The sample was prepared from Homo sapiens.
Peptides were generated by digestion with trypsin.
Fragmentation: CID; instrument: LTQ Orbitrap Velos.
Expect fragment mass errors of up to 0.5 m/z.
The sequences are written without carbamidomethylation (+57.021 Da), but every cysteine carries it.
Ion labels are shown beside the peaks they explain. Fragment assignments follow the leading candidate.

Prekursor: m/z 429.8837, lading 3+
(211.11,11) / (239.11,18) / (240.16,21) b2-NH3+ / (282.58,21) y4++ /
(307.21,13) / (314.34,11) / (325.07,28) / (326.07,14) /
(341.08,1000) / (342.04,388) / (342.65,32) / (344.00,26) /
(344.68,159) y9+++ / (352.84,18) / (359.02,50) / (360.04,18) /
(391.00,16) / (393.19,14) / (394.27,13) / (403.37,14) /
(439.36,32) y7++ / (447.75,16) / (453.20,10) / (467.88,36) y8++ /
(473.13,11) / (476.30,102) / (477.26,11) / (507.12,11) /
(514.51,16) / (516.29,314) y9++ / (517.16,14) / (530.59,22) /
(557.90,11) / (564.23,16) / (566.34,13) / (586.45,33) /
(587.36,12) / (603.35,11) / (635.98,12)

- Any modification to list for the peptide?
  Yes: a heavy SILAC label on R11.

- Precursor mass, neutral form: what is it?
  1286.629 Da. Working: subtract the proton mass 1.00728 from the m/z, then multiply by 3.

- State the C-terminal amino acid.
  R, that is, arginine.

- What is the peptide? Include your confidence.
  QQPGPSEHIER(+10.01)
Match probability: 0.99

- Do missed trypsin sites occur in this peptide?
  No site was missed.

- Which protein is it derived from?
  Vasodilator-stimulated phosphoprotein (VASP, P50552), residues 144 to 154.

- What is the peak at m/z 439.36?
  The ion observed at m/z 439.36 is y7++. It represents the last 7 residues (PSEHIER), charge 2+.

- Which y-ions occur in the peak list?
  y4, y7, y8 and y9.